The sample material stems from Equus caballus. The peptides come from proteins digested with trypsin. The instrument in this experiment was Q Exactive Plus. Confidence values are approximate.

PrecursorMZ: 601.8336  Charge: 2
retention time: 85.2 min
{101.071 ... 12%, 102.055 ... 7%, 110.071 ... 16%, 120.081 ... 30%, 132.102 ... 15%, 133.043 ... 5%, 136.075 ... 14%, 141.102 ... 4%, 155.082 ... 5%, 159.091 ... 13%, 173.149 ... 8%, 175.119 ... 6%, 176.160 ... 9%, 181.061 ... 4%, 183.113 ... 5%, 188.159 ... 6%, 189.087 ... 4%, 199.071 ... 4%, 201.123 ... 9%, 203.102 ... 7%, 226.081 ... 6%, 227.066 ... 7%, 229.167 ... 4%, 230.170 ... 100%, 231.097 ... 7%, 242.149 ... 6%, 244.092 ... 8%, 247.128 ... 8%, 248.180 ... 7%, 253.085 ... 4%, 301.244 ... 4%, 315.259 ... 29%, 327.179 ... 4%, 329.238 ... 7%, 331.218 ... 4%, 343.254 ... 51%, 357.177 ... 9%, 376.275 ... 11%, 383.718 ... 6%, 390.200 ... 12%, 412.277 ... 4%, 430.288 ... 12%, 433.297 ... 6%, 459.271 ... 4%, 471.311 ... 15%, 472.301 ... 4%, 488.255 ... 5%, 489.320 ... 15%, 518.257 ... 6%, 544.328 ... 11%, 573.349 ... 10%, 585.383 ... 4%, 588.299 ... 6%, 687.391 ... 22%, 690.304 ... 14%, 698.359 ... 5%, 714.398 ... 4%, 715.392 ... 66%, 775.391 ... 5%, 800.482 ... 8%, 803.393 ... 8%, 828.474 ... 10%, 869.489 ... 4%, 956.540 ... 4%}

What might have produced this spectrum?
{"[+229.1629]-ISNGNIQDL": "99%"}

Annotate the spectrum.
101.07  immonium Q
132.10  y1
230.17  intact tag
247.13  y2
315.26  a1
343.25  b1
357.18  y3-H2O
412.28  b2-H2O
430.29  b2
544.33  b3
698.36  b5-NH3
715.39  b5
800.48  a6
828.47  b6
956.54  b7

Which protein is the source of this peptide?
BPI fold containing family A member 2 (BPIFA2, F7DU87), residues 104 to 112 (other genes whose proteins hold it: 1).

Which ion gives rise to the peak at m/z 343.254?
At m/z 343.254 the ion is b1, which denotes the first residue (I), charge 1+.